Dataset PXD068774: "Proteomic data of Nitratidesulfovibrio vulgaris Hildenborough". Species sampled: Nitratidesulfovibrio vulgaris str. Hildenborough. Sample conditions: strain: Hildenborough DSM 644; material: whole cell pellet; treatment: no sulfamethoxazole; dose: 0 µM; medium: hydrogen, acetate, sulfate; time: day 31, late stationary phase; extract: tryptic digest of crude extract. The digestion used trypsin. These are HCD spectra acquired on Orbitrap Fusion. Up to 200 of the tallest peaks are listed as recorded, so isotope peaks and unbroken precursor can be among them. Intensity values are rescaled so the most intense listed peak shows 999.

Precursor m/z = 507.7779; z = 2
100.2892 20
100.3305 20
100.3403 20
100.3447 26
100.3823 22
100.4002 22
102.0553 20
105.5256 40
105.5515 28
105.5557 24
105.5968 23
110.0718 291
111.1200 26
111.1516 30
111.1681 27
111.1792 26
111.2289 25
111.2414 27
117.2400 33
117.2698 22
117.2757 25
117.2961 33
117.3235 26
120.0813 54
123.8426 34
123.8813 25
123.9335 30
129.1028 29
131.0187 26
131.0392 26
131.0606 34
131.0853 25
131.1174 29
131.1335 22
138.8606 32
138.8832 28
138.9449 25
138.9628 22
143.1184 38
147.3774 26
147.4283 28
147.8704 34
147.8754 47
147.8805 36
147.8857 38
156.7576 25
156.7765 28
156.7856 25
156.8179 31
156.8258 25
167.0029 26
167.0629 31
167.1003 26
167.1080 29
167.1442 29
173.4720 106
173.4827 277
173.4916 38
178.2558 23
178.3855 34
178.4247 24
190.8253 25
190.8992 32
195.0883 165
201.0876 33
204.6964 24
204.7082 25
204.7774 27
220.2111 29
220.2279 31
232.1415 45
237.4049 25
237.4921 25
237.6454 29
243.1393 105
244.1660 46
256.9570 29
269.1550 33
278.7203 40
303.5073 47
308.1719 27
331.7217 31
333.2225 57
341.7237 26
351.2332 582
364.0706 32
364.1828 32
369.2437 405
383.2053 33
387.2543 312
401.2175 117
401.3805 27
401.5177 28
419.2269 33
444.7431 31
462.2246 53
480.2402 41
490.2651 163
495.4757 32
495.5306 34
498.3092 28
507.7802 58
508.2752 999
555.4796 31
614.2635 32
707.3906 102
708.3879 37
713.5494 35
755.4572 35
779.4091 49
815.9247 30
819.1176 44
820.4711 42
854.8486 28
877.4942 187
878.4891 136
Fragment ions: 110.0718 is H immonium, 120.0813 is F immonium, 195.0883 is b2, 232.1415 is y2, 308.1719 is b3, 383.2053 is b7-18^2+, 507.7802 is precursor^2+, 707.3906 is y6, 708.3879 is y6 M+1, 820.4711 is y7, 877.4942 is y8
Likeliest peptide: HGIFTLNGR
Confidence in the match: very strong
Chemical formula: C45H71N15O12 | Calculated mass: 1013.5407 Da | Matched intensity: 15% | Cleavages seen: 4 of 8 | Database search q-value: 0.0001 | Neutral mass: 1013.541 Da | Stretches of unproven order: F4-N7, G8-R9